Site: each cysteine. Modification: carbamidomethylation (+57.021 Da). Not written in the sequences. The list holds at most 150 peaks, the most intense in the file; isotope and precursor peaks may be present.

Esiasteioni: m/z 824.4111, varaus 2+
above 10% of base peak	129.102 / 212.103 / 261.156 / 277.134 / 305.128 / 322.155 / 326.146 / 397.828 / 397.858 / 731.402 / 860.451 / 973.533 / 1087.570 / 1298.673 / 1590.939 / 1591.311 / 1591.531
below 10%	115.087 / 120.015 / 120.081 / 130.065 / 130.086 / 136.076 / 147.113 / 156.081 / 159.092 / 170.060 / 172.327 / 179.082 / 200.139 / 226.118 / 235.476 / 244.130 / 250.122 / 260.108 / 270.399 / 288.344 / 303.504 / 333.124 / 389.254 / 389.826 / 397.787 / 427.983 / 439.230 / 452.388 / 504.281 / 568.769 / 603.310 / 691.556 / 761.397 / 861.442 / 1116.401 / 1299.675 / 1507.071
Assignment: WYPNNLENLDKNK
Chance of being right: 99%
Could also be: none close
Modifications: none
Molecular formula: C74H110N20O23
Calculated mass: 1646.8053 Da
Bonds covered: 9 of 12
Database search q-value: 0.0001
Taxon: Schistosoma mansoni
Observed mass: 1646.808 Da
Peak labels:
mz,ion
147.113,y(1)
261.156,y(2)
389.254,y(3)
504.281,y(4)
731.402,y(6)
860.451,y(7)
973.533,y(8)
1087.570,y(9)
1298.673,y(11)
129.102,y(1)-H2O
130.086,y(1)-NH3
244.130,y(2)-NH3
322.155,a(2)
212.103,int PN
326.146,int PNN
439.230,int PNNL
136.076,immonium Y
159.092,immonium W
1299.675,y(11) iso1

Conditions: Organism of origin: Schistosoma mansoni. Sample details: material: esophageal fragment; time: adult, 45 days after mouse infection. Digestion of the proteins employed trypsin.